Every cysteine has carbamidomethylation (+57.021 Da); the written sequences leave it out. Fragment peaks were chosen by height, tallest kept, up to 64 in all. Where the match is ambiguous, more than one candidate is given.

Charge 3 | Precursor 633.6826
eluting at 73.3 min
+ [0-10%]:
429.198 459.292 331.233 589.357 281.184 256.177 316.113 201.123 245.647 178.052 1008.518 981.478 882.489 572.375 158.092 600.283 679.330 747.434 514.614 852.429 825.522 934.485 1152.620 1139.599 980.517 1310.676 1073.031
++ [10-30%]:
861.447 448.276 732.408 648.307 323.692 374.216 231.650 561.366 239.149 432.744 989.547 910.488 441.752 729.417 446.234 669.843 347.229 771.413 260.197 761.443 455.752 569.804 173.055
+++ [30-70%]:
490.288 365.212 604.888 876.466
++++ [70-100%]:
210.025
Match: VRPHVGTYLDEAITSIK
How sure: 0.99
Close rivals: none in contention
Chemical formula: C85H139N23O26
Precursor mass error: -0.1 ppm
Matched intensity: 52%
Backbone bonds with an ion: 12 of 16
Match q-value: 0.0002
Termini: one end was not made by the enzyme
Labelled peaks:
y2 260.197
y3 347.229
y4 448.276
y5 561.366
y5 2+ 281.184
y7 761.443
y8 876.466
y9 989.547
y10 1152.620
y12 1310.676
b2 256.177
b4 490.288
b4 2+ 245.647
b5 589.357
b6 2+ 323.692
b7 2+ 374.216
b8 910.488
b8 2+ 455.752
b10 2+ 569.804
b12 2+ 669.843
b2-NH3 239.149
b7-H2O 729.417
b7-H2O 2+ 365.212
a8 882.489
internal SI 201.123
internal DEA 316.113
internal LDEA 429.198

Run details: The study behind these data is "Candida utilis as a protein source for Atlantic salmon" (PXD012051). Organism(s): Salmo salar. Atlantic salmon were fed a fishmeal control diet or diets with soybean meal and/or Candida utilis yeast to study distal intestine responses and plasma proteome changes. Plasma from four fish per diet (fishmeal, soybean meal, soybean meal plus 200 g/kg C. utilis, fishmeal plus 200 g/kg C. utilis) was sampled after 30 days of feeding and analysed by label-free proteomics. Sample conditions: material: blood plasma. The sample was digested using trypsin. Instrument: Q Exactive.